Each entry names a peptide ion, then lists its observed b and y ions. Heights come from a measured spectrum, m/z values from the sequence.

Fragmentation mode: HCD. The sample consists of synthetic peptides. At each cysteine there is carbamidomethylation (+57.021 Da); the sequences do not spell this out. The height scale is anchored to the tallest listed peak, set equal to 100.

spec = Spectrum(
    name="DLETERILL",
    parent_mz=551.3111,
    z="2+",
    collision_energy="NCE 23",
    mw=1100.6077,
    Mz=[970.520, 873.504, 857.436, 744.461, 485.764, 429.222, 245.186, 229.118, 132.102],
    relInt=[36, 100, 90, 58, 52, 24, 50, 56, 68],
    ann=["b8+", "y7+", "b7+", "y6+", "b8++", "b7++", "y2+", "b2+", "y1+"]
)

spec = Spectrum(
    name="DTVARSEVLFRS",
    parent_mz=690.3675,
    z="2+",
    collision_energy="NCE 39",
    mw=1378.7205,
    Mz=[971.516, 858.432, 837.446, 759.363, 750.414, 637.846, 632.854, 621.372, 543.289, 522.303, 316.150, 217.082, 106.050],
    relInt=[37, 41, 36, 32, 31, 14, 80, 23, 11, 14, 20, 100, 78],
    ann=["b9+", "b8+", "y7+", "b7+", "y6+", "b11++", "y11++", "y5+", "b5+", "y4+", "b3+", "b2+", "y1+"]
)

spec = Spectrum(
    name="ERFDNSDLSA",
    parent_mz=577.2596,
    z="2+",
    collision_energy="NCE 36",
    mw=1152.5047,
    Mz=[977.432, 864.348, 749.321, 662.289, 548.246, 290.171, 286.151, 177.087],
    relInt=[10, 100, 3, 6, 11, 1, 3, 28],
    ann=["b8+", "b7+", "b6+", "b5+", "b4+", "y3+", "b2+", "y2+"]
)

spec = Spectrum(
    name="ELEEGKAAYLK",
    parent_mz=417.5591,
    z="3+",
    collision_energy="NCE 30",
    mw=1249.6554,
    Mz=[879.493, 750.451, 565.334, 561.314, 552.782, 504.772, 494.297, 440.250, 423.260, 375.729, 347.218, 260.197, 243.134, 147.113],
    relInt=[4, 24, 78, 9, 5, 31, 41, 18, 39, 52, 5, 51, 12, 100],
    ann=["y8+", "y7+", "y5+", "y10++", "b10++", "y9++", "y4+", "y8++", "y3+", "y7++", "y6++", "y2+", "b2+", "y1+"]
)

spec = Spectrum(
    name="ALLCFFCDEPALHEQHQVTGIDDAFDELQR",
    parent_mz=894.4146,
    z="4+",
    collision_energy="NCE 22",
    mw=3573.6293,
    Mz=[1478.712, 1412.136, 1384.626, 1379.644, 1349.107, 1291.594, 1278.596, 1274.607, 1221.575, 1210.085, 1177.538, 1156.480, 1149.028, 1134.180, 1130.843, 1108.491, 1098.504, 1093.149, 1091.494, 1069.499, 1053.799, 1048.969, 1039.805, 1027.438, 1010.785, 1000.969, 993.464, 990.782, 972.442, 941.759, 936.448, 923.420, 916.411, 912.411, 899.741, 888.416, 878.437, 872.418, 861.398, 850.074, 823.056, 807.400, 807.059, 803.889, 785.361, 766.354, 752.380, 739.860, 732.672, 713.335, 699.649, 690.326, 660.331, 611.291, 605.312, 554.749, 545.304, 497.235, 458.243, 439.722, 416.262, 404.203, 330.669, 303.178, 298.213, 185.128, 175.119],
    relInt=[3, 3, 15, 11, 5, 4, 13, 3, 6, 8, 4, 9, 5, 4, 48, 37, 5, 94, 3, 7, 7, 3, 80, 8, 6, 5, 25, 69, 7, 32, 8, 45, 2, 4, 33, 15, 22, 7, 16, 14, 12, 91, 15, 4, 13, 7, 15, 2, 14, 3, 6, 7, 73, 2, 20, 5, 20, 2, 28, 6, 15, 29, 2, 18, 58, 100, 17],
    ann=["y13+", "y24++", "b24++", "y12+", "b23++", "b22++", "y11+", "y22++", "y10+", "y21++", "b20++", "b9+", "b19++", "b29+++", "y28+++", "y9+", "b18++", "y27+++", "b28+++", "y18++", "b27+++", "b17++", "y26+++", "b8+", "b26+++", "y17++", "y8+", "y25+++", "b25+++", "y24+++", "y16++", "b24+++", "b15++", "b7+", "b23+++", "y23+++", "y7+", "y15++", "b22+++", "y22+++", "b21+++", "y6+", "y21+++", "y14++", "b20+++", "b19+++", "b6+", "y13++", "b18+++", "y18+++", "b17+++", "y12++", "y5+", "y10++", "b5+", "y9++", "y4+", "y8++", "b4+", "y7++", "y3+", "y6++", "y5++", "y2+", "b3+", "b2+", "y1+"]
)

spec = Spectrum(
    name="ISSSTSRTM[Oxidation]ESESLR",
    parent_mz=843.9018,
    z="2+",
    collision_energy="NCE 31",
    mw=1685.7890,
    Mz=[1512.685, 1312.568, 1096.494, 968.435, 720.352, 719.368, 591.310, 375.235, 288.203, 201.123, 175.119],
    relInt=[15, 32, 23, 17, 16, 12, 58, 73, 11, 15, 100],
    ann=["b14+", "b12+", "b10+", "y8+", "y6+", "b7+", "y5+", "y3+", "y2+", "b2+", "y1+"]
)

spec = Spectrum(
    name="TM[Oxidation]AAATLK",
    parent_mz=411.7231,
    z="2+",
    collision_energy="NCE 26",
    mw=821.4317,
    Mz=[721.391, 574.356, 503.319, 432.282, 391.165, 361.245, 361.199, 320.127, 260.197, 249.090, 147.113],
    relInt=[13, 100, 18, 7, 2, 3, 13, 6, 5, 22, 12],
    ann=["y7+", "y6+", "y5+", "y4+", "b4+", "y3+", "y7++", "b3+", "y2+", "b2+", "y1+"]
)

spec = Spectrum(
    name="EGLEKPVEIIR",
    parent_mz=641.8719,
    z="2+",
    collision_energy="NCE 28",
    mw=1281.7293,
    Mz=[1108.625, 1096.672, 995.541, 983.588, 882.457, 854.546, 753.414, 726.451, 654.346, 629.398, 577.351, 557.293, 548.840, 530.330, 498.274, 492.298, 429.198, 427.777, 401.287, 363.729, 300.155, 288.203, 187.071, 175.119],
    relInt=[1, 1, 2, 11, 2, 20, 1, 100, 1, 3, 20, 3, 7, 3, 1, 3, 10, 7, 5, 2, 10, 3, 8, 6],
    ann=["b10+", "y9+", "b9+", "y8+", "b8+", "y7+", "b7+", "y6+", "b6+", "y5+", "y10++", "b5+", "y9++", "y4+", "b9++", "y8++", "b4+", "y7++", "y3+", "y6++", "b3+", "y2+", "b2+", "y1+"]
)

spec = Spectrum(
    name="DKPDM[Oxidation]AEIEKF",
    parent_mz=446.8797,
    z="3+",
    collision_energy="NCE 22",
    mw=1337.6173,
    Mz=[1045.451, 916.408, 803.324, 736.388, 674.281, 665.350, 612.302, 603.244, 548.255, 536.308, 499.729, 458.708, 456.209, 442.215, 423.224, 402.166, 368.697, 337.644, 333.179, 302.126, 294.181, 268.658, 244.129, 228.608, 166.086],
    relInt=[2, 2, 18, 26, 34, 40, 1, 36, 36, 100, 2, 2, 27, 2, 37, 26, 8, 18, 3, 58, 33, 13, 21, 1, 28],
    ann=["b9+", "b8+", "b7+", "y6+", "b6+", "y5+", "y10++", "b5+", "y9++", "y4+", "y8++", "b8++", "b4+", "y7++", "y3+", "b7++", "y6++", "b6++", "y5++", "b5++", "y2+", "y4++", "b2+", "b4++", "y1+"]
)